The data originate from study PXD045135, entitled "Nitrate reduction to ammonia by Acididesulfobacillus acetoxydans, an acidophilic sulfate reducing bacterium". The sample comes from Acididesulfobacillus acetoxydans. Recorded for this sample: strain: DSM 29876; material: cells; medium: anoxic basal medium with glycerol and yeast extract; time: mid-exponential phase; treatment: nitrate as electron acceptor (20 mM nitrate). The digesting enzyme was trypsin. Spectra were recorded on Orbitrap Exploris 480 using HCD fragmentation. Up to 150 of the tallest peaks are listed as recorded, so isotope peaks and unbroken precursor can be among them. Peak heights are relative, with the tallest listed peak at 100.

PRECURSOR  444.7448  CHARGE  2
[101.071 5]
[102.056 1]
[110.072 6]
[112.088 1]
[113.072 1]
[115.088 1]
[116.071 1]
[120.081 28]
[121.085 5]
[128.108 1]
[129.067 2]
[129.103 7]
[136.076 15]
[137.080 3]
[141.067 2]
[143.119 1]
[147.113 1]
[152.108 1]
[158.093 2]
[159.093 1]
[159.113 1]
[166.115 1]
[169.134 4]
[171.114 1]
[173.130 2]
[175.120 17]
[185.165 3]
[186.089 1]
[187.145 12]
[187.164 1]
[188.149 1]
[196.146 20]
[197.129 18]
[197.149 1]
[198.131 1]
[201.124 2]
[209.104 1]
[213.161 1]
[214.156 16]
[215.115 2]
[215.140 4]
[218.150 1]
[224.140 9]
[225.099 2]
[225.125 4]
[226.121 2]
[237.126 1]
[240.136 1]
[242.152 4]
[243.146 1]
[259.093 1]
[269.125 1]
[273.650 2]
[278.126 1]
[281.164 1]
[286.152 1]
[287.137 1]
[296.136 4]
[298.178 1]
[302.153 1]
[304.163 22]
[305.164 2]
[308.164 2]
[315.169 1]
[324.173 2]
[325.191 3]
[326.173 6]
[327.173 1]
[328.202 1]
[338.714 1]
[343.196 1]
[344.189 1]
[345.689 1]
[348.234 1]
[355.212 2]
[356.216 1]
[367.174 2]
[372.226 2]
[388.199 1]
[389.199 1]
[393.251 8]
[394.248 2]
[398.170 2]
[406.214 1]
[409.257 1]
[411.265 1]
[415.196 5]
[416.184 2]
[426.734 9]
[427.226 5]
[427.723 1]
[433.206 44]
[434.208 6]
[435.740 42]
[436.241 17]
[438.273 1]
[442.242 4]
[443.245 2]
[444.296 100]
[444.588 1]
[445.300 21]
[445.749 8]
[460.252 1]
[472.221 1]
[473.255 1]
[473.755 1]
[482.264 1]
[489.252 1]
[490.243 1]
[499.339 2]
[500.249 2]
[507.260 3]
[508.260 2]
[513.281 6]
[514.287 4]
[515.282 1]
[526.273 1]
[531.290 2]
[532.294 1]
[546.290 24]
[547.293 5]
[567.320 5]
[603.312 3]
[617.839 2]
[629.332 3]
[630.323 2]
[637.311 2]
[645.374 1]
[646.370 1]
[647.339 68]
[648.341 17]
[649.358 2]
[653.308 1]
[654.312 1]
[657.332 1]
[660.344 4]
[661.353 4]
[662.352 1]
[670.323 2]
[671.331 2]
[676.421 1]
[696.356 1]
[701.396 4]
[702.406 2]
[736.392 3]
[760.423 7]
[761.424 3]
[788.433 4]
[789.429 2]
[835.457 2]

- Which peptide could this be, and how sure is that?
  QLTIEER - 99%

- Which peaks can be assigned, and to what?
  101.071 → a1+
102.056 → immonium E
112.088 → immonium R-NH3
158.093 → y1-NH3+
175.120 → y1+
187.145 → internal LT-CO
188.149 → internal LT-CO isotope
197.129 → internal LT-H2O
198.131 → internal LT-H2O isotope
214.156 → a2+
215.140 → internal LT
224.140 → b2-H2O+
225.125 → b2-NH3+
242.152 → b2+
259.093 → internal EE
273.650 → y4++
286.152 → y2-H2O+
287.137 → y2-NH3+
304.163 → y2+
305.164 → y2+ isotope
315.169 → y5-H2O++
324.173 → y5++
325.191 → b3-H2O+
326.173 → b3-NH3+
327.173 → b3-NH3+ isotope
343.196 → b3+
415.196 → y3-H2O+
416.184 → y3-NH3+
433.206 → y3+
434.208 → y3+ isotope
435.740 → precursor-H2O++
436.241 → precursor-H2O++ isotope
438.273 → b4-H2O+
546.290 → y4+
547.293 → y4+ isotope
567.320 → b5-H2O+
629.332 → y5-H2O+
647.339 → y5+
648.341 → y5+ isotope
696.356 → b6-H2O+
760.423 → y6+
761.424 → y6+ isotope
Another precursor seems to contribute: NKYTYFASHAK (3+), giving y1+ 147.113, y2+ 218.150, b2+ 243.146, y3+ 355.212, b3+ 406.214, y4+ 442.242, b4+ 507.260, y5+ 513.281, b5+ 670.323